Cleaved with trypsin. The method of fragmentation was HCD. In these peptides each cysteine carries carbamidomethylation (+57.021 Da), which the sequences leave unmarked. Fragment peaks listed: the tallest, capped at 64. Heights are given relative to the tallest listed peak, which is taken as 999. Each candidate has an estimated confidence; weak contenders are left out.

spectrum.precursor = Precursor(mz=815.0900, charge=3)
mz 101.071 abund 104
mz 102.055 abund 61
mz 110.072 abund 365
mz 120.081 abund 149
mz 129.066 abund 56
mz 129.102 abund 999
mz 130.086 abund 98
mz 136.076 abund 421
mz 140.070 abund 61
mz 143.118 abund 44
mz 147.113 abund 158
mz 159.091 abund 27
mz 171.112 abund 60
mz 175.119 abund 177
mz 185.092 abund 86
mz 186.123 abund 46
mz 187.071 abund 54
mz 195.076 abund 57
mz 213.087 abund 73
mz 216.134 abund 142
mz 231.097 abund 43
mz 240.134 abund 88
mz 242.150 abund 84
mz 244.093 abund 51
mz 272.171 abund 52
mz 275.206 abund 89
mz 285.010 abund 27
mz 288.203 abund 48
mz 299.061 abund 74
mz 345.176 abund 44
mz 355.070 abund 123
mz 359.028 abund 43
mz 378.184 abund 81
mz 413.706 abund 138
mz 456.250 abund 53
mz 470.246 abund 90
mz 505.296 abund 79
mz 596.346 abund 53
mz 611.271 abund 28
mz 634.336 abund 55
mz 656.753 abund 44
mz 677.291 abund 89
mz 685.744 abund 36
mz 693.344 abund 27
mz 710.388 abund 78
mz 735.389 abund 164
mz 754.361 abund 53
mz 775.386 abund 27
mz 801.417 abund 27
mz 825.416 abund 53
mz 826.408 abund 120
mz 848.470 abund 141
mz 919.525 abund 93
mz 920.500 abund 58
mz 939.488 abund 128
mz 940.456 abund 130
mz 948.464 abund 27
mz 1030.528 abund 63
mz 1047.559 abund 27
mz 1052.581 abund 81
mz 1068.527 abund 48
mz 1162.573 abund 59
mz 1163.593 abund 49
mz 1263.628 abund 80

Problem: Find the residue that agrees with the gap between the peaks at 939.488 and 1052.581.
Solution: A difference of 113.093 is observed; it matches leucine or isoleucine (L/I), residue mass 113.084.

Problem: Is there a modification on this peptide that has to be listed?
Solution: None.

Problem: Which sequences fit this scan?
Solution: SKESVSHAILQTDQALTETEKK [fairly confident]

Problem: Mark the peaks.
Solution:
imm. Q: 101.071
imm. E: 102.055
imm. H: 110.072
y1-H2O: 129.102
y1-NH3: 130.086
y1: 147.113
b2: 216.134
y2: 275.206
b3: 345.176
b7 2+: 378.184
b8 2+: 413.706
b9 2+: 470.246
y4: 505.296
y5: 634.336
y6: 735.389
b14-NH3 2+: 754.361
b8: 826.408
y7: 848.470
y8: 919.525
b9: 939.488
y9-NH3: 1030.528
y9: 1047.559
b10: 1052.581
y10: 1162.573
b11-NH3: 1163.593
y11: 1263.628